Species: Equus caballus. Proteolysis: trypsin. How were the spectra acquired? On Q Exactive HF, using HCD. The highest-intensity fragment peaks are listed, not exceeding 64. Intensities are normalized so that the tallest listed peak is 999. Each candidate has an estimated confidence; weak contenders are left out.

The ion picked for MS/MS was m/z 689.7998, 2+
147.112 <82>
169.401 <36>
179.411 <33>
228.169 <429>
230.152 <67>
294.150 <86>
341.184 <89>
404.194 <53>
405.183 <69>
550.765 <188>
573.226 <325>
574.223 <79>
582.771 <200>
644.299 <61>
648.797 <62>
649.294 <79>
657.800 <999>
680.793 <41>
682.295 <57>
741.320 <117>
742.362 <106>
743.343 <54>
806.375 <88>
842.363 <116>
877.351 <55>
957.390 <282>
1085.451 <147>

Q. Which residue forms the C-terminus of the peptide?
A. It is lysine (K).

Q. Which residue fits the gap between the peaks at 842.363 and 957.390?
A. Here the gap is 115.027, a match for aspartate (D) with its residue mass of 115.027.

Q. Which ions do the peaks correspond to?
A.
| m/z | ion |
|---|---|
| 147.112 | y1 |
| 294.150 | y2 |
| 806.375 | y7 |
| 582.771 | y10^2+ |
| 573.226 | b5 |
| 741.320 | b7 |
| 842.363 | b8 |
| 957.390 | b9 |
| 1085.451 | b10 |
| 230.152 | y2-CH4SO |
| 404.194 | y3-H2O |
| 405.183 | y3-NH3 |
| 657.800 | prec-CH4SO^2+ |
| 680.793 | prec-H2O^2+ |

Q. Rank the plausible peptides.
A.
* [+42.0106]-GDSRDPATDQM[+15.9949]K (0.99)

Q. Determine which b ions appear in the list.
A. b5, b7, b8, b9 and b10.